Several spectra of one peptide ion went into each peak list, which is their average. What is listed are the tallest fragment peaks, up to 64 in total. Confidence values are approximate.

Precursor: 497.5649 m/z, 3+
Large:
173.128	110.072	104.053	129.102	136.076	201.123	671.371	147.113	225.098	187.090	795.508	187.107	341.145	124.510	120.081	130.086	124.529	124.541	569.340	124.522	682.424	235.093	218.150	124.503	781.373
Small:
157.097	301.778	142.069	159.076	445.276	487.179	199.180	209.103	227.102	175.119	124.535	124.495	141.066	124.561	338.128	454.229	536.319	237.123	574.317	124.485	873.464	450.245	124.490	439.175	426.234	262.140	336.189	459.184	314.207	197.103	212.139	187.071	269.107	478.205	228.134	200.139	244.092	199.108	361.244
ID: MMSHMTTPENLAK (almost certain)
PTMs: none
Elemental formula: C61H103N17O20S3
Monoisotopic mass: 1489.6727 Da
Species: Escherichia coli
Residues the ladder does not order: M1-H4, N10-L11
Annotated peaks: 104.053: Imm-M, 110.072: Imm-H, 129.102: y1-H2O+, 130.086: y1-NH3+, 147.113: y1+, 200.139: y2-H2O+, 201.123: y2-NH3+, 218.150: y2+, 235.093: a2+, 244.092: b4++, 314.207: y3-NH3+, 336.189: y6++, 341.145: internal-PEN, 445.276: y4+, 454.229: internal-PENL, 459.184: b8++, 487.179: b4+, 574.317: y5+, 671.371: y6+, 873.464: y8+

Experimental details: In terms of species, the sample is from Escherichia coli. Fragmentation by HCD.